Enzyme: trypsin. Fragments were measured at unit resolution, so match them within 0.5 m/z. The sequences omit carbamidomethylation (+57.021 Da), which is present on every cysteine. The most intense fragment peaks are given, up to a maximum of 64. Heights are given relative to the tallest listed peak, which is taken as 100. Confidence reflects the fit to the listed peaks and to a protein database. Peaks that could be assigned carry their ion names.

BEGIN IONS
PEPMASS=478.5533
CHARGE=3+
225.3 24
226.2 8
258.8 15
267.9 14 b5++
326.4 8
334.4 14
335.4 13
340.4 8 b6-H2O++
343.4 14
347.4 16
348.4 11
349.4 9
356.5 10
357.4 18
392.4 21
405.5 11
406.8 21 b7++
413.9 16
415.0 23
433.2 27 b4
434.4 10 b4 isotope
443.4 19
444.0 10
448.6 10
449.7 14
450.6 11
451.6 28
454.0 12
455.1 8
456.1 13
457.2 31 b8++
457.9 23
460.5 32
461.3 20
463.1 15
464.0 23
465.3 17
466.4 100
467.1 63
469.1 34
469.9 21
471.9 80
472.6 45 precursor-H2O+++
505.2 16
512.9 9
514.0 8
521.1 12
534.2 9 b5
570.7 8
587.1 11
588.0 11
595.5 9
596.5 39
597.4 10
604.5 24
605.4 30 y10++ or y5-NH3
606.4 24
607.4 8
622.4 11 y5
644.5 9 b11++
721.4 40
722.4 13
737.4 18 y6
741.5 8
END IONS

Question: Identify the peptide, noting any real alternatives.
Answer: SHAHTYDTIM[Oxidation]NK (99%)

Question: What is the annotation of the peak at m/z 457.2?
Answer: The annotation at m/z 457.2 is b8++, which stands for the first 8 residues (SHAHTYDT), charge 2+.